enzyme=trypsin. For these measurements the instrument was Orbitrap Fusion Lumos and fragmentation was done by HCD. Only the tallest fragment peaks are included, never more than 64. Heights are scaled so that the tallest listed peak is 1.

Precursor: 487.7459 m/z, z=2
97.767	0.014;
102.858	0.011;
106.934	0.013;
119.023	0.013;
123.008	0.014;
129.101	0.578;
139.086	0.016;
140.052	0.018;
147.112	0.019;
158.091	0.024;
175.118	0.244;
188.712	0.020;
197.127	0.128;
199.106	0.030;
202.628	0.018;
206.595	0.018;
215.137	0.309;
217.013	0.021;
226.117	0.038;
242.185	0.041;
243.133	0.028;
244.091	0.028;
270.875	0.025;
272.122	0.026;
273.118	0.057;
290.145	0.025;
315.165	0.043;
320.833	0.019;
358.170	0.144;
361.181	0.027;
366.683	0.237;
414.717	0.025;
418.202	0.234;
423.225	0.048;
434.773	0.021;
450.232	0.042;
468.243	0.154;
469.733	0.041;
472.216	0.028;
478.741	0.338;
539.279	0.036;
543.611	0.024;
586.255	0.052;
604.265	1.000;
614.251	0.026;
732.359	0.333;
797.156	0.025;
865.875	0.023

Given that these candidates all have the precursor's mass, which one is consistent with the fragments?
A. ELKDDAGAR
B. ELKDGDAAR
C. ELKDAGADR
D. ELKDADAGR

Choice C (ELKDAGADR). Matched fragment ions of the b and y series: 6 for A, 6 for B, 9 for C and 7 for D.

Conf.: very high
Matched peaks:
* 175.12 = y_1
* 290.15 = y_2
* 361.18 = y_3
* 418.20 = y_4
* 604.27 = y_6
* 732.36 = y_7
* 366.68 = y_7 2+
* 423.23 = y_8 2+
* 243.13 = b_2
* 158.09 = y_1-NH3
* 273.12 = y_2-NH3
* 472.22 = y_5-NH3
* 586.26 = y_6-H2O
* 358.17 = y_7-NH3 2+
* 468.24 = b_4-H2O
* 539.28 = b_5-H2O
* 215.14 = a_2
* 478.74 = parent-H2O 2+
* 242.19 = int(LK)
* 244.09 = int(DAG)
* 315.17 = int(KDA)